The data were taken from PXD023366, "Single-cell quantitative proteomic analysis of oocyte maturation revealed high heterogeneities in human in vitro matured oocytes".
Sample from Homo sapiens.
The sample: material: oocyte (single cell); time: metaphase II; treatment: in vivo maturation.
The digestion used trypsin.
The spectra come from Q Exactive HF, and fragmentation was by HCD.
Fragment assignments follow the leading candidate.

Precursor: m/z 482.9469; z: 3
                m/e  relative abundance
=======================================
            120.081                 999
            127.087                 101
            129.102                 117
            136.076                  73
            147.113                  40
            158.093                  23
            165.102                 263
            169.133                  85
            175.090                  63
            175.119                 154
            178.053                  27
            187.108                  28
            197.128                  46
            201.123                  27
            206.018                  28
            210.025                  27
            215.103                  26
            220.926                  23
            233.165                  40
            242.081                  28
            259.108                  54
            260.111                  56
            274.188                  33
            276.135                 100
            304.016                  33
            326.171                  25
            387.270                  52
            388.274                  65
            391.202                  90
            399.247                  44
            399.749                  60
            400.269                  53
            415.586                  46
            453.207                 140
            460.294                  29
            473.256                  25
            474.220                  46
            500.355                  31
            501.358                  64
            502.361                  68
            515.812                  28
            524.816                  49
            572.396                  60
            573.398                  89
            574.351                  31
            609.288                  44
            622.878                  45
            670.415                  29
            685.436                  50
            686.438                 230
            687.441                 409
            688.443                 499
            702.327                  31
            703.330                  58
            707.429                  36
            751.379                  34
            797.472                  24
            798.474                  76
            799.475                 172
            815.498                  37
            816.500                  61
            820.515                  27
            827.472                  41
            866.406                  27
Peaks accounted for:
158.093 → y1-NH3
175.090 → a2
175.119 → y1
400.269 → y3
415.586 → y11(3+)
460.294 → y8(2+)
515.812 → y9-H2O(2+)
524.816 → y9(2+)
574.351 → y10(2+)
622.878 → y11(2+)
707.429 → y6
820.515 → y7
First choice: AMPVEVLGHLPKR (prob. 90%)
Molecular formula: C65H111N19O16S | Theoretical neutral mass: 1445.8177 Da | Mass error: +0.8 ppm | Matched intensity: 11% | Cleavages seen: 8 of 12 | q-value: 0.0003 | Taxon: Homo sapiens